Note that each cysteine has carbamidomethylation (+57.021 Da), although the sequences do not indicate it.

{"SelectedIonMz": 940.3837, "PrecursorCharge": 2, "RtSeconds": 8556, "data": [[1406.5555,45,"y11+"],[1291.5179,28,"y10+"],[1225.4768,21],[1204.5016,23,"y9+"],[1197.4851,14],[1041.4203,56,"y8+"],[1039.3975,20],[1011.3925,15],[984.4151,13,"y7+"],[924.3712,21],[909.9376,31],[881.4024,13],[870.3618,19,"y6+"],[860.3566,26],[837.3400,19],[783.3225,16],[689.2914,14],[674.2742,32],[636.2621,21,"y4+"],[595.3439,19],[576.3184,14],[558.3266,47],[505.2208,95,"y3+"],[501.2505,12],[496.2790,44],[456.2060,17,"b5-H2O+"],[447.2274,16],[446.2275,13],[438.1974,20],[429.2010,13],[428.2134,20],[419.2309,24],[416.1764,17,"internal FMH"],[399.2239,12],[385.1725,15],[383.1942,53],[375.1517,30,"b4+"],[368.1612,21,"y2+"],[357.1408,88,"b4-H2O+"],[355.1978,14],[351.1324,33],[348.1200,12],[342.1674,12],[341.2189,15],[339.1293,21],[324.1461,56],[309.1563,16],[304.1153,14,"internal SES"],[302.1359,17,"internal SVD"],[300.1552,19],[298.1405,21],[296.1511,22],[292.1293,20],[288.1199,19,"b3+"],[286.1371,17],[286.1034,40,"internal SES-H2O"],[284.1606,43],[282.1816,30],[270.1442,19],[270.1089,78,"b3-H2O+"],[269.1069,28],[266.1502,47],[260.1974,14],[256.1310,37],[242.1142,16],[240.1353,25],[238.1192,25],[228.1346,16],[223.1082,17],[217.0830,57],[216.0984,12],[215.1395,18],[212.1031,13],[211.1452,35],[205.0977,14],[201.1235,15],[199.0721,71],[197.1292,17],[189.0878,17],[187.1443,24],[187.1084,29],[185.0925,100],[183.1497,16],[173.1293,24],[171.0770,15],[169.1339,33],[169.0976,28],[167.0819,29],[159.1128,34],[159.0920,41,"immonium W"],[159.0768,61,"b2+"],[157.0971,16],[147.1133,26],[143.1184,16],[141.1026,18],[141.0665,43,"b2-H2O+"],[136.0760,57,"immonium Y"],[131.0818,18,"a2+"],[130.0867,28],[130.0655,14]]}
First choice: ASESVDSYGNSFMHWY
Probability: 99%
Other candidates: none found
Modifications: none | Calculated monoisotopic mass: 1878.7519 Da | Error: +0.5 ppm | Bonds covered: 12 of 15 | Cleavage: one end was not made by the enzyme | Order taken from the database: A1-S2, S11-F12, W15-Y16

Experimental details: The digestion used trypsin. The mass spectrometer used was Q Exactive HF, with HCD as the fragmentation method.